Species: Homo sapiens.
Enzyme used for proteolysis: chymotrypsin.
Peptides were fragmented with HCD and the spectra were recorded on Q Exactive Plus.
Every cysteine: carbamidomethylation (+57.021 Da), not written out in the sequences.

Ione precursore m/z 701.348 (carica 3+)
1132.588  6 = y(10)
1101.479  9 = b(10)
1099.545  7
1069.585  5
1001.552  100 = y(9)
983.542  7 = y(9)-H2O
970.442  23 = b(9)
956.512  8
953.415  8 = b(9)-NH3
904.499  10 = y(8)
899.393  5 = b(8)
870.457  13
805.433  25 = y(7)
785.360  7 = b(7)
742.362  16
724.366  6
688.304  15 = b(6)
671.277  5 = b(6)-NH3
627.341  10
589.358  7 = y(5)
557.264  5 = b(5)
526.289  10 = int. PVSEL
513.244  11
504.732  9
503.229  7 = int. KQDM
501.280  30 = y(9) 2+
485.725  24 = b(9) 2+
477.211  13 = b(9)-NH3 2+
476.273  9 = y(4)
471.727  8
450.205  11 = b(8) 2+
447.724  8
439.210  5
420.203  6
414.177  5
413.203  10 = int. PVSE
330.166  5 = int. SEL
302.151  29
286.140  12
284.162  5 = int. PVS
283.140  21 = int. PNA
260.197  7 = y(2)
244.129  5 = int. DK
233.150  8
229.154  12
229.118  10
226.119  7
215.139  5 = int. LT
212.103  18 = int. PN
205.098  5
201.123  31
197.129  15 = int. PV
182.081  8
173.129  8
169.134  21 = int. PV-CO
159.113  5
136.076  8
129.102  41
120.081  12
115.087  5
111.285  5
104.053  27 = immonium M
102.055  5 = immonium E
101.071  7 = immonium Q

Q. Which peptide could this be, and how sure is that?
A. ANKQDMPNAMPVSELTDKL
How sure: confident, 99%

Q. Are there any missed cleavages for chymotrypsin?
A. 1: after L15.

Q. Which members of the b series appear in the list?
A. b5, b6, b7, b8, b9 and b10.